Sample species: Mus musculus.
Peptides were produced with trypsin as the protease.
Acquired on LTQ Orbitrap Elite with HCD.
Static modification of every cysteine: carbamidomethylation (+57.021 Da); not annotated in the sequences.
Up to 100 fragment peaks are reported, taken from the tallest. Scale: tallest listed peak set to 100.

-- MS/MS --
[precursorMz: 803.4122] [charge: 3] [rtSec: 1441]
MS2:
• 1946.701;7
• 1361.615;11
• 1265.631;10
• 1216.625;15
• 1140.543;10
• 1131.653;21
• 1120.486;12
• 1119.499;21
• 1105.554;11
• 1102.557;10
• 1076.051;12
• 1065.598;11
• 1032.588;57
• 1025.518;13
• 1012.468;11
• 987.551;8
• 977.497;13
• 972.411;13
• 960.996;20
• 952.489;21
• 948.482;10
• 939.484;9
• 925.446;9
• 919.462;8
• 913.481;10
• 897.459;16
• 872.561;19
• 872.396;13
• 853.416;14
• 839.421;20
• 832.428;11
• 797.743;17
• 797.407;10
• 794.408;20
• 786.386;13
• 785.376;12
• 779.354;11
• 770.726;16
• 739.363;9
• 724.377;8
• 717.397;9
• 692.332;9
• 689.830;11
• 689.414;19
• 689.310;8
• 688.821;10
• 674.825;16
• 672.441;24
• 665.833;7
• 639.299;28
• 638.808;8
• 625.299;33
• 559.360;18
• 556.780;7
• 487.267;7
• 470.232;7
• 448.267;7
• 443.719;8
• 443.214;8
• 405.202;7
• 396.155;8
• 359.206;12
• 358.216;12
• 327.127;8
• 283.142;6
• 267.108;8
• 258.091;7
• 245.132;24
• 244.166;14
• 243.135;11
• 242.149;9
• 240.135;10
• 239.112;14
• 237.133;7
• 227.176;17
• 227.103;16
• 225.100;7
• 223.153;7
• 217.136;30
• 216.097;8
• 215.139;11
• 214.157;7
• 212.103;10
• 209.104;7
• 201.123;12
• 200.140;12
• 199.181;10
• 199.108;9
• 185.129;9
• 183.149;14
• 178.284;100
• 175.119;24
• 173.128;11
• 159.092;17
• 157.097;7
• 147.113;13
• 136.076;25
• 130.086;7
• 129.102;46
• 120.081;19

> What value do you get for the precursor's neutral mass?
Computed: 2407.215 Da. Method: (m/z − 1.00728) × 3.

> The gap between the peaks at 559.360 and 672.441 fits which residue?
With a residue mass of 113.084, leucine or isoleucine (L/I) matches the gap of 113.081.

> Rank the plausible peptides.
1. VGTTEKEHEEHVCSILASLLR, almost certain

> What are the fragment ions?
- 175.119: y1+
- 559.360: y5+
- 672.441: y6+
- 872.561: y8+
- 1032.588: y9+
- 1131.653: y10+
- 832.428: y14++
- 960.996: y16++
- 1025.518: y17++
- 1076.051: y18++
- 157.097: b2+
- 639.299: b11++
- 688.821: b12++
- 925.446: b16++
- 952.489: y16-NH3++
- 240.135: b3-H2O+
- 470.232: b5-H2O+
- 129.102: a2+
- 797.407: precursor-H2O+++
- 797.743: precursor-NH3+++

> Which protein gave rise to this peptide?
Beta-catenin-like protein 1 (Ctnnbl1, Q9CWL8), residues 396 to 416.